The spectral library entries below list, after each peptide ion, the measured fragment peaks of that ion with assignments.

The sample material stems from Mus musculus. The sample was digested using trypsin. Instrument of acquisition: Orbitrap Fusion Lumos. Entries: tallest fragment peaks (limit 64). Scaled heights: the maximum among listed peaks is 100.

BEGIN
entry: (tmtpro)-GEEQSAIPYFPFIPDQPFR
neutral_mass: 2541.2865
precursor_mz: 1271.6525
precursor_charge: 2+
# m/z	Intensität	Zuordnung
120.081	9	imm(F)
173.150	4
175.119	17	y1
208.109	5
213.088	3	int(PD)
217.134	8	int(FP-CO)
230.171	18
233.130	6	int(PY-CO)
245.129	16	int(FP)
261.125	11	int(PY)
262.156	4
305.162	7	y2-NH3
305.216	5	cleaved tag
341.147	13	int(PDQ)
358.214	7	int(PFI)
359.210	5
362.236	12	b1
373.190	3	int(QPF)
392.198	5	int(FPF)
402.215	20	y3-NH3
408.195	12	int(PYF)
419.242	18	y3
463.288	6	a2
491.280	22	b2
512.264	8
529.291	31	y4-H2O
530.278	35	y4-NH3
547.301	100	y4
585.266	3	int(PDQPF)
592.329	9	a3
620.323	28	b3
624.320	4
637.350	5
645.304	4	y5-NH3
652.317	8	int(PYFPF)
699.350	5
720.384	9	a4
737.407	6
742.354	14	y6-NH3
748.383	29	b4
759.382	37	y6
765.393	7
807.418	13	a5
817.403	14	b5-H2O
835.415	53	b5
860.444	4
872.459	5	y7
878.457	25	a6
888.441	26	b6-H2O
906.451	86	b6
991.542	13	a7
1002.525	4
1019.535	43	b7
1099.567	3	b8-NH3
1116.588	25	b8
1117.589	29	b8 13C
1263.655	7	y10
1264.649	8	y10 13C
1426.715	3	b10
1427.741	5
1523.773	31	b11
1524.778	65
1637.862	5
1795.962	3
END
Est. probability: 0.99

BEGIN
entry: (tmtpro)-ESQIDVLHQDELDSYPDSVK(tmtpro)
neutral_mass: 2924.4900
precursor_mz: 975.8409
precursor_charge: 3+
# m/z	Intensität	Zuordnung
110.072	78	imm(H)
136.077	4	imm(Y)
155.094	7
230.172	21
244.094	5	int(QD)
249.100	4
251.152	8	int(LH)
266.126	11	int(HQ)
282.112	4	int(PDS-H2O)
300.121	6	int(PDS)
305.217	9	cleaved tag
373.135	5	int(QDE)
379.212	4	int(LHQ)
381.155	11	int(HQD)
381.723	4
399.188	4	int(PDSV)
406.265	4	a1
434.256	20	b1
439.235	7
451.322	48	y1
488.771	5
510.199	6	int(HQDE)
521.290	9	b2
545.302	5
550.392	8	y2
613.842	8	b8²⁺
620.341	5
621.357	6	a3
622.356	10
623.272	5
637.424	35	y3
649.352	32	b3
677.871	6	b9²⁺
678.375	9	b9²⁺ 13C
694.389	6
722.349	4
734.445	6	y4-H2O
735.383	28	b10²⁺
738.316	6
752.446	7	y4
762.439	16	b4
785.900	5
791.400	4	b11-NH3²⁺
799.910	10	b11²⁺
800.410	15	b11²⁺ 13C
800.898	5
825.337	4
831.493	6	y5-H2O
849.504	78	y5
856.442	7	b12²⁺
876.475	5
877.462	100	b5
905.459	4	b13-NH3²⁺
913.963	6	b13²⁺
914.467	12	b13²⁺ 13C
948.521	11
948.974	6	b14-NH3²⁺
958.510	4	b6-H2O
1012.571	5	y6
1061.620	5	a7
1089.614	50	b7
1099.598	8	y7
1214.612	4	y8
1227.678	4
END
Est. probability: 0.99